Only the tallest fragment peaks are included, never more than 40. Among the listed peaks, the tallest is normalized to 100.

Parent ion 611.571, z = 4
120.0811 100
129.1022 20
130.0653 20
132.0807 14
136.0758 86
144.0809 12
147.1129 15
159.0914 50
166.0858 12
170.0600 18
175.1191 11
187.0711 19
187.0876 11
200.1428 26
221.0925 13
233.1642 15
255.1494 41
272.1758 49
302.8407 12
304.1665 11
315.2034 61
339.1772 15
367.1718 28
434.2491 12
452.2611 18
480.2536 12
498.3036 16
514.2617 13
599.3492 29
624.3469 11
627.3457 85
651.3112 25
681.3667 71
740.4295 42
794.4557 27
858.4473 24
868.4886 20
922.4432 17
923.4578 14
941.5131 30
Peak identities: 120.0811 -> Imm-F | 129.1022 -> y1-H2O+ | 136.0758 -> Imm-Y | 147.1129 -> y1+ | 187.0711 -> int EG | 221.0925 -> int YG | 304.1665 -> y6-NH3++ | 315.2034 -> y3+ | 367.1718 -> int GTAH | 434.2491 -> y4-H2O+ | 452.2611 -> y4+ | 498.3036 -> b4+ | 514.2617 -> int LRDE | 599.3492 -> a5+ | 624.3469 -> y6+ | 627.3457 -> b5+ | 681.3667 -> y7+ | 740.4295 -> b6+ | 794.4557 -> y8+ | 868.4886 -> b7+ | 941.5131 -> y9+
Best match: LLRDELQEGEYGVFLGTAHPAK
How sure: very high, 99%
Elemental formula: C110H171N29O34 | Explained intensity: 65% | Bonds covered: 11 of 21 | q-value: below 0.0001 | Protein match: Threonine synthase (thrC, B4F2U9) | Protein's organism: Proteus mirabilis | Measured neutral mass: 2442.255 Da | Order taken from the database: L1-D4, E8-V13, T17-A18, P20-A21

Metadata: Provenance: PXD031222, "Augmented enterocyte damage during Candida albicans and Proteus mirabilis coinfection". Species listed for the study: Candida albicans and Proteus mirabilis HI4320. Sample details: strain: HI4320; medium: KBM cell culture medium; treatment: none (unconditioned medium); time: 5 h. Proteins were subjected to digestion with trypsin. Analysis was carried out on Q Exactive HF.